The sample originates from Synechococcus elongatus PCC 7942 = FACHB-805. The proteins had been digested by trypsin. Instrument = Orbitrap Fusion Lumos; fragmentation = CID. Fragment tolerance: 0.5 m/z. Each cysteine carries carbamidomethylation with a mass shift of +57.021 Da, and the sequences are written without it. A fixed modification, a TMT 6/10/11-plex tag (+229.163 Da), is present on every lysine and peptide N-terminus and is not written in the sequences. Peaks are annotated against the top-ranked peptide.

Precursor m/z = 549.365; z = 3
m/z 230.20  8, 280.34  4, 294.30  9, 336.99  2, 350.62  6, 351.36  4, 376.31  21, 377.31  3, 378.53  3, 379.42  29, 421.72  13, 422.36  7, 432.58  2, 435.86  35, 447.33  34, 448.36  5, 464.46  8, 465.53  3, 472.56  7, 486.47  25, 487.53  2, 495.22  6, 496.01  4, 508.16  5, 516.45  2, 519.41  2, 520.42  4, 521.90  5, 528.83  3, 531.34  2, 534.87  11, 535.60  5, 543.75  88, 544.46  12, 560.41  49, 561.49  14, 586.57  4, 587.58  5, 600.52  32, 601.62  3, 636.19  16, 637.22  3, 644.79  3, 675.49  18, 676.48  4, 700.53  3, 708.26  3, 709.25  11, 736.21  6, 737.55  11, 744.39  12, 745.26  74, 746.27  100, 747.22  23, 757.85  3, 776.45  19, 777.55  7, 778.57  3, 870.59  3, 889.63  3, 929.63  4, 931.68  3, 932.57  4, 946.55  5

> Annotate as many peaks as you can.
ion	m/z
y1 +K	376.31
y2 +A	447.33
y3 +L	560.41
y4 +D	675.49
y5 +T	776.45
y6 +L	889.63
y7 +G	946.55
b1 +K	587.58
b1^2	294.30
b2 +L	700.53
b3^2 +G	379.42
b4 +L	870.59
b4^2	435.86
b5^2 +T	486.47
b7^2 +DL	600.52
b8^2 +A	636.19
b6-H2O^2	534.87
y1 iso1	377.31
y2 iso1	448.36
y3 iso1	561.49
y4 iso1	676.48
y5 iso1	777.55

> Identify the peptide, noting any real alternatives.
1. KLGLTDLAK, confident

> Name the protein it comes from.
Rubrerythrin (Synpcc7942_1649, Q31MP0), residues 35 to 43.